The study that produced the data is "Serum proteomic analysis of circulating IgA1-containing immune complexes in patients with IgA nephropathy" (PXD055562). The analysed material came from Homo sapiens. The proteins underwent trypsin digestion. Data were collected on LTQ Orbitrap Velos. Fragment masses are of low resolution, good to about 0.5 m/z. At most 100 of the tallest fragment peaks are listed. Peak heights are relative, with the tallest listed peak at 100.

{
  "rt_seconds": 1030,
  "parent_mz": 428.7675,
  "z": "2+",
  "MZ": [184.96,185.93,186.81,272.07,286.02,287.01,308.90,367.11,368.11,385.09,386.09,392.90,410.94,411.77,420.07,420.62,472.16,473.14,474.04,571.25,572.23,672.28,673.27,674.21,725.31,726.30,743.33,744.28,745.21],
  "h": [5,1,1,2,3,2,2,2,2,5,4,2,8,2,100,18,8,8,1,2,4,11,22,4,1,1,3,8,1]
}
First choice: ALLSTPVR, probability 50% or ALSLPTVR, probability 10%
The fragments do not clearly separate these candidates.
Labelled peaks for the first candidate: 184.96: b2; 385.09: b4; 420.07: precursor-H2O(2+); 420.62: precursor-NH3(2+); 472.16: y4; 672.28: y6